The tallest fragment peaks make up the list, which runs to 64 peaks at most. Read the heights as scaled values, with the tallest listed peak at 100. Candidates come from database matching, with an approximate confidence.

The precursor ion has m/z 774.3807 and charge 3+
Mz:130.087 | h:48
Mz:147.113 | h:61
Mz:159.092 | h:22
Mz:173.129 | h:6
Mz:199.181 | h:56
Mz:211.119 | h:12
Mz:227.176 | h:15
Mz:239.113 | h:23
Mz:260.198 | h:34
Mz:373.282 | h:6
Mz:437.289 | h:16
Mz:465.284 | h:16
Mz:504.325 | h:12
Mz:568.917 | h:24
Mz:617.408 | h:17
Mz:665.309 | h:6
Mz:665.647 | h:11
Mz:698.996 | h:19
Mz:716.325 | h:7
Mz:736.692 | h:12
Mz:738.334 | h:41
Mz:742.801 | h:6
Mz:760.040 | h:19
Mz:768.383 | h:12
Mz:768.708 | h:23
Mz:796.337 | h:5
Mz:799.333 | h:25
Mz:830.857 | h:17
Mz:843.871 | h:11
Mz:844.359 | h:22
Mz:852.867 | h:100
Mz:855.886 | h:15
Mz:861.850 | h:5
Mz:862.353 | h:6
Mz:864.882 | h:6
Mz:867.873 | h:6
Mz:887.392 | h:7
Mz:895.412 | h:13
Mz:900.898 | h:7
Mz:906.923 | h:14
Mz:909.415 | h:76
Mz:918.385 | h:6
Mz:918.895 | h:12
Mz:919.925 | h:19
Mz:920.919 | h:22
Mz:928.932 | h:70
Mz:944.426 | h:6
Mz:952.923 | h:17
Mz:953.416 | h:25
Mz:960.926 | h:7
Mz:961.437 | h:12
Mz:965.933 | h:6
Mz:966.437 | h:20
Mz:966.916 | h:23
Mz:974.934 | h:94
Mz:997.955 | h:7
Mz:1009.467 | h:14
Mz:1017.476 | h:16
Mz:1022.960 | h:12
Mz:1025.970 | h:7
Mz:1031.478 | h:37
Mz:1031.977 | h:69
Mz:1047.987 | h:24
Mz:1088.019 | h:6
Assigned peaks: {"y1": 147.113, "y2": 260.198, "y3": 373.282, "y4": 504.325, "y5": 617.408, "y16^2+": 928.932, "y17^3+": 665.309, "y18^2+": 1047.987, "y18^3+": 698.996, "y19^3+": 736.692, "b2": 227.176, "b4": 465.284, "b13^2+": 738.334, "b15^2+": 852.867, "b16^2+": 909.415, "b17^2+": 974.934, "b18^2+": 1031.478, "b19^2+": 1088.019, "y1-NH3": 130.087, "y16-H2O^2+": 919.925, "b15-H2O^2+": 843.871, "b15-NH3^2+": 844.359, "b16-NH3^2+": 900.898, "b17-H2O^2+": 965.933, "b18-NH3^2+": 1022.960, "a2": 199.181, "a4": 437.289, "prec-H2O^3+": 768.383, "prec-NH3^3+": 768.708, "internal-TH-CO": 211.119, "internal-TH": 239.113, "y17^3+ isotope": 665.647, "b18^2+ isotope": 1031.977}
Hits:
- IITHPNFNGNTLDNDIMLIK, carrying a calcium ion in place of two protons (+37.947 Da) at an undetermined site	tentative
Neutral mass: 2320.120 Da

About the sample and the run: This one is from Homo sapiens. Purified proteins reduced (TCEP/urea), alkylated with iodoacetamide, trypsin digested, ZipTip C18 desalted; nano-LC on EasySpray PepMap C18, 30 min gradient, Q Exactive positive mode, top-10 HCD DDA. The sample: strain: HEK293T; material: recombinant protein purified from conditioned medium; genotype: wild type; protein: FBN2 N-terminal fragment. Digestion was done with trypsin. Tandem mass spectra were obtained on Q Exactive by means of HCD fragmentation.